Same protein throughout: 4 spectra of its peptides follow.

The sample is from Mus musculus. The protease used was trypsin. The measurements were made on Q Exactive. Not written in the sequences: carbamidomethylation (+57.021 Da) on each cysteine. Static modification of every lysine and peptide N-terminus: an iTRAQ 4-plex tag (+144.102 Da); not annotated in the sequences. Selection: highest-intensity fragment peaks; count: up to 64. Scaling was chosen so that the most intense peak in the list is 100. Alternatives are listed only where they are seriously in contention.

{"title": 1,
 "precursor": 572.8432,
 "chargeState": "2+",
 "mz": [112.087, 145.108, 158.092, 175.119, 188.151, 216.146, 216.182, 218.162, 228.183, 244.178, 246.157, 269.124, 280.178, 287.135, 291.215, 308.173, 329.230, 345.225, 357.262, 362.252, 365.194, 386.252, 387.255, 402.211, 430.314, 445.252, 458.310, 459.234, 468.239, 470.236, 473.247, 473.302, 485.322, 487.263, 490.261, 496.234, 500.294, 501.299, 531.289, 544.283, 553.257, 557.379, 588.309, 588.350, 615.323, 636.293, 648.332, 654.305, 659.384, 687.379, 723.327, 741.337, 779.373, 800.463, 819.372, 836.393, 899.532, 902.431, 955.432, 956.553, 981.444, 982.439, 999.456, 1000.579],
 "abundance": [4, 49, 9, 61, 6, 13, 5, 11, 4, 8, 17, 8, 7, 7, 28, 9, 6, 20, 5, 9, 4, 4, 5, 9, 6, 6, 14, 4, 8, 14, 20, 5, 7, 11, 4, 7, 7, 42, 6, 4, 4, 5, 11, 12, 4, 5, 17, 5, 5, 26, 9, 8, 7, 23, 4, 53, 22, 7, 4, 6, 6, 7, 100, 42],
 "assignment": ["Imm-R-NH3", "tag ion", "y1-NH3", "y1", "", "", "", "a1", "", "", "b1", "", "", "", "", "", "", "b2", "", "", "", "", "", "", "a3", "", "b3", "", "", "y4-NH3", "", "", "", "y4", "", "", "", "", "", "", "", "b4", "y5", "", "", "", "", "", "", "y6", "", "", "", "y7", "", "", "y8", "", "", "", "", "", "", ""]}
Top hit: TVIVTPSQR
Posterior probability: 99%
Other candidates: none in contention

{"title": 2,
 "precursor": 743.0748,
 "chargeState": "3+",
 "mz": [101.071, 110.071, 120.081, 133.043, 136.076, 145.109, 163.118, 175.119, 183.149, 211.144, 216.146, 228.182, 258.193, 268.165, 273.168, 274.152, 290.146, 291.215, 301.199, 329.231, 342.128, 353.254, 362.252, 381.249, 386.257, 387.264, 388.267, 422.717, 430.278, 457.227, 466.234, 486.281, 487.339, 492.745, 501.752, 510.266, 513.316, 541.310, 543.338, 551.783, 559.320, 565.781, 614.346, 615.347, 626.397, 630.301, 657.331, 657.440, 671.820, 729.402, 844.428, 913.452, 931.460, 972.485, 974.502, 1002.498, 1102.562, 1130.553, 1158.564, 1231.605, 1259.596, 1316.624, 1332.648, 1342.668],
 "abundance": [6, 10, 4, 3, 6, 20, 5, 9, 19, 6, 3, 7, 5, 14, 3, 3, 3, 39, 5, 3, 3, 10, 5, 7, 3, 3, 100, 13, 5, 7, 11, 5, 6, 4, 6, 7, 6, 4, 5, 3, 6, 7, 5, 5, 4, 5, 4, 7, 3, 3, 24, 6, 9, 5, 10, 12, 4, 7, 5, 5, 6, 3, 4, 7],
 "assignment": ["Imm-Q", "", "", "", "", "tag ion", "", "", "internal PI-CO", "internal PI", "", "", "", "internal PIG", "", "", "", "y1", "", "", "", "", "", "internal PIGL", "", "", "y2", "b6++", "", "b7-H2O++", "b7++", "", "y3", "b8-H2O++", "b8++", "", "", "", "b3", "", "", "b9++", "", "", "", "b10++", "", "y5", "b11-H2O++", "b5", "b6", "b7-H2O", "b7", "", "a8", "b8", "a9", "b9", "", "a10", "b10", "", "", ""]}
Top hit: RLEGEDSAQETPIGLVPK
Posterior probability: 99%
Other candidates: none in contention

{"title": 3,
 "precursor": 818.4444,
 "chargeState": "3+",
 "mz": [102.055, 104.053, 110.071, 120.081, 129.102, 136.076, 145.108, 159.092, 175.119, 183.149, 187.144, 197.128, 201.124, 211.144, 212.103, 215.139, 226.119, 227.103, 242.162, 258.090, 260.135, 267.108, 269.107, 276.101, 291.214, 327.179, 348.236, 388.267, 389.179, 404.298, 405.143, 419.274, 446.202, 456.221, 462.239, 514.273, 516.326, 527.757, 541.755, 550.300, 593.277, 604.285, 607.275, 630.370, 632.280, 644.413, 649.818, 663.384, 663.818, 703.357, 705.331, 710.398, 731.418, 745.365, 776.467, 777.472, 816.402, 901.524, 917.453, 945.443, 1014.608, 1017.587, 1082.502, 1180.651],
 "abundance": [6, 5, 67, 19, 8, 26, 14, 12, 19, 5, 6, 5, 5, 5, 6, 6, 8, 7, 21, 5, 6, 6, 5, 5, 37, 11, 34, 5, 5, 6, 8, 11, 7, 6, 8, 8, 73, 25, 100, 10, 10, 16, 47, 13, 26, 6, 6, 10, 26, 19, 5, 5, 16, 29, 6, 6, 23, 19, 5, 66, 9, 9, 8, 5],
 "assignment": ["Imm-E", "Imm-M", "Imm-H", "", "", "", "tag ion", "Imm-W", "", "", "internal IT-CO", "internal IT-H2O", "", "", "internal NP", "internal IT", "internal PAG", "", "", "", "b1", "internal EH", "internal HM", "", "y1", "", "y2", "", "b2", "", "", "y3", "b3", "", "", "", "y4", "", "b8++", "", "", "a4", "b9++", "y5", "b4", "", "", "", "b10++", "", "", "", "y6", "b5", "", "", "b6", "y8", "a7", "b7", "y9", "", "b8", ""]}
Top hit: DEGWLAEHMLILGITNPAGK
Posterior probability: 99%
Other candidates: none in contention

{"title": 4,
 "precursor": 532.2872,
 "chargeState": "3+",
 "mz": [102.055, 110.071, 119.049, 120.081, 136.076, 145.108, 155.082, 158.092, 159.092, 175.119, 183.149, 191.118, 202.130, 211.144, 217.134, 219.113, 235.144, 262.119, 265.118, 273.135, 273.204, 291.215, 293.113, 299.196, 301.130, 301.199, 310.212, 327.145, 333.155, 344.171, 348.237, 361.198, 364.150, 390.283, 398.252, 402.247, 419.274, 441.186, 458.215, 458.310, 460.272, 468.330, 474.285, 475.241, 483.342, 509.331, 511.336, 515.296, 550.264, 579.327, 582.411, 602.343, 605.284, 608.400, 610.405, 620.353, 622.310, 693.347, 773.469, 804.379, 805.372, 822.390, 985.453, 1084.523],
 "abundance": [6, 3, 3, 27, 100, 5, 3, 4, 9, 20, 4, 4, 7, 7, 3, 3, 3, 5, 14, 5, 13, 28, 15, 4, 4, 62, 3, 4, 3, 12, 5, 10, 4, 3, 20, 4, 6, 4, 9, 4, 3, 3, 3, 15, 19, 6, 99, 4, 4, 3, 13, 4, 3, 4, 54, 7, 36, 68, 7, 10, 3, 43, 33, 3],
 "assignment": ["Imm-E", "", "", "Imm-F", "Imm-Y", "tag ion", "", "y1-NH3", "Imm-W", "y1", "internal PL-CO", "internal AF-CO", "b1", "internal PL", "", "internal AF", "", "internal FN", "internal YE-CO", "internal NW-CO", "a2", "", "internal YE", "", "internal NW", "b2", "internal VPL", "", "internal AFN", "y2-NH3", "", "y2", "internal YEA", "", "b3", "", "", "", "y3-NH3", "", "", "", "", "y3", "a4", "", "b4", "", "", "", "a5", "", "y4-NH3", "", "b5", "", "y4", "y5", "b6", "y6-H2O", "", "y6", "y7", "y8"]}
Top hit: GVPLVYEAFNWR
Posterior probability: 99%
Other candidates: none in contention

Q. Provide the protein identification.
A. Phosphoenolpyruvate carboxykinase [GTP], mitochondrial (Pck2, Q8BH04).

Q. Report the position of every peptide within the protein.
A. TVIVTPSQR (109-117), DEGWLAEHMLILGITNPAGK (275-294), GVPLVYEAFNWR (458-469), RLEGEDSAQETPIGLVPK (561-578).

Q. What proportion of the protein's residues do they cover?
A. That is 59 of 640 residues, so 9%.